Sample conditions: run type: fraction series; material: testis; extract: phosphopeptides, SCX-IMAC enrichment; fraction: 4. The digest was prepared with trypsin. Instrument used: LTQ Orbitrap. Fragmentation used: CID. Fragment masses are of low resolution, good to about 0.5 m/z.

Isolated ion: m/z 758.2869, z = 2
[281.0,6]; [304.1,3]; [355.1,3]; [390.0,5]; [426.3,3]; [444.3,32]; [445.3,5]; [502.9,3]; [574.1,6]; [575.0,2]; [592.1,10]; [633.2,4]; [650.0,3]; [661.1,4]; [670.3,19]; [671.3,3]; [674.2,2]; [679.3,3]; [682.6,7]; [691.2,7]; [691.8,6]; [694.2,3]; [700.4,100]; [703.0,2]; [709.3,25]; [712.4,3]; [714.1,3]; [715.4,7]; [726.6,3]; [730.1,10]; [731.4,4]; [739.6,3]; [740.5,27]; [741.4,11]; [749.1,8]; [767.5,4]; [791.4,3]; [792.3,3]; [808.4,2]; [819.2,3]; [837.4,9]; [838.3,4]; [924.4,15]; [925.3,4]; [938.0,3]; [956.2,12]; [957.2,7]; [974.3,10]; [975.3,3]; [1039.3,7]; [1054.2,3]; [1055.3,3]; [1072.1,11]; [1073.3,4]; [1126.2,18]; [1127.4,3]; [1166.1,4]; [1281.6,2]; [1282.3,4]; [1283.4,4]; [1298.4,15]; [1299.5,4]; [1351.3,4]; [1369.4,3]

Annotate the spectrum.
444.3 (y(4)), 670.3 (y(6)), 837.4 (y(7)), 924.4 (y(8)), 1039.3 (y(9)), 1126.2 (y(10)), 1298.4 (y(12)), 730.1 (y(13)^2+), 390.0 (b(4)), 592.1 (b(6)), 1072.1 (b(10)), 1282.3 (b(12)), 1369.4 (b(13)), 426.3 (y(4)-18), 574.1 (b(6)-18), 661.1 (b(7)-18), 974.3 (b(10)-98), 1054.2 (b(10)-18), 1351.3 (b(13)-18), 709.3 (precursor-98^2+), 445.3 (y(4) M+1), 575.0 (b(6)-18 M+1), 671.3 (y(6) M+1), 838.3 (y(7) M+1), 975.3 (b(10)-98 M+1), 1073.3 (b(10) M+1), 1283.4 (b(12) M+1), 1299.5 (y(12) M+1)

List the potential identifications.
#1 GC[+57.0215]GDSDSS[+79.9663]PEPLSK [99%]

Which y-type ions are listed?
y4, y6, y7, y8, y9, y10, y12 and y13.

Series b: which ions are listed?
b4, b6, b10, b12 and b13.